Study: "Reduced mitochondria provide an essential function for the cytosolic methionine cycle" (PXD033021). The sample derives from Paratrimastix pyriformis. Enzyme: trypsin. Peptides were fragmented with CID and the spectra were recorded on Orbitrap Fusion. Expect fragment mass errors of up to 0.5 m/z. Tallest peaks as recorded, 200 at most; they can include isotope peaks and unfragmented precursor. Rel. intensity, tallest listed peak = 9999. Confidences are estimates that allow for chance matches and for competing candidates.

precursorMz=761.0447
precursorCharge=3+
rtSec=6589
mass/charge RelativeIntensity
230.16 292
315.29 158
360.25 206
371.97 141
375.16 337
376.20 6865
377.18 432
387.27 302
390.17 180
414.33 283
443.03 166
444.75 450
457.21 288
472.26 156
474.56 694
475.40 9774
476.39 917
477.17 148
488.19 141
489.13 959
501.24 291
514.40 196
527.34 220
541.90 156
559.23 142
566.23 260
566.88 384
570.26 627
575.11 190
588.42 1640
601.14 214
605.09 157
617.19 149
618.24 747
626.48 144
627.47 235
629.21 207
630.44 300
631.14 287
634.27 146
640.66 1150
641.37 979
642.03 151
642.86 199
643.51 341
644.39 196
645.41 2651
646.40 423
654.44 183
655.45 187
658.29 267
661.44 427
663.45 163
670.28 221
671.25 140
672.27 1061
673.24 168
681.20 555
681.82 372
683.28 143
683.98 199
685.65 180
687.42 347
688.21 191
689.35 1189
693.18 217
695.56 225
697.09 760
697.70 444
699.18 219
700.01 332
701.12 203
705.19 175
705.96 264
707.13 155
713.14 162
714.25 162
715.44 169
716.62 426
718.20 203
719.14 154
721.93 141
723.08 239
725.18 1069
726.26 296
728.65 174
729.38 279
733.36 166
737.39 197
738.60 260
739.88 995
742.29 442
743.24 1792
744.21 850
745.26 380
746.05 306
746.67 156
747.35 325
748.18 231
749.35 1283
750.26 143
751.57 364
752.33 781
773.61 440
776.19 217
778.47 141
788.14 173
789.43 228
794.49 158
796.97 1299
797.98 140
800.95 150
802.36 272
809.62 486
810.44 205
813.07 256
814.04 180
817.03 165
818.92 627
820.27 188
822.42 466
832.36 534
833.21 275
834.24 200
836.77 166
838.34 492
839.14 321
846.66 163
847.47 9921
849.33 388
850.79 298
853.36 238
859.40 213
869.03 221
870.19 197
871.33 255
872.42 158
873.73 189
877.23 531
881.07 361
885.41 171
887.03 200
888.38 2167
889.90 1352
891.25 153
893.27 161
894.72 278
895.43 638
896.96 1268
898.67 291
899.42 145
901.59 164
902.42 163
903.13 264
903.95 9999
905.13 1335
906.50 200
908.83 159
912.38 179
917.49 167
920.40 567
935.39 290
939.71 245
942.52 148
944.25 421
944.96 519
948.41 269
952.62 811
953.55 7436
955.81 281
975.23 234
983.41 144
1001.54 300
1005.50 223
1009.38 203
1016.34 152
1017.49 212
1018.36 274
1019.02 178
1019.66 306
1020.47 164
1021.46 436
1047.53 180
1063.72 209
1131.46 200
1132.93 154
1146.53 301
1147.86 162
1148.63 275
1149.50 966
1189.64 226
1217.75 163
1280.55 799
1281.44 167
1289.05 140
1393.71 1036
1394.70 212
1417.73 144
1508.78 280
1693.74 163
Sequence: NMSGVEAAC[+57.0215]TQMIDQGLVK[+229.1629] 99%
Calculated monoisotopic mass: 2280.1115 Da; Mass error: +0.3 ppm; Share of listed intensity explained: 58%; Backbone bonds with an ion: 13 of 18; Protein match: V-type proton ATPase subunit H (PAPYR_4911, A0ABQ8UIR4); Species: Paratrimastix pyriformis; Observed mass: 2280.112 Da; Order taken from the database: N1-V5, A8-C9
Peak assignments: {"903.95": "b17++", "847.47": "b16++", "475.40": "y2", "953.55": "b18++", "376.20": "y1", "645.41": "y4", "888.38": "y6", "743.24": "b8-NH3", "588.42": "y3", "796.97": "y12++", "896.96": "y14++", "689.35": "b7", "640.66": "b12++", "672.27": "b7-NH3", "1393.71": "b13", "1149.50": "b11", "489.13": "b5", "476.39": "y2 isotope", "744.21": "b8-NH3 isotope", "1280.55": "b12", "618.24": "b6", "920.40": "b9", "742.29": "b8-H2O", "773.61": "y5", "1021.46": "b10", "377.18": "y1 isotope", "646.40": "y4 isotope", "1001.54": "y7", "1394.70": "b13 isotope", "673.24": "b7-NH3 isotope", "1281.44": "b12 isotope"}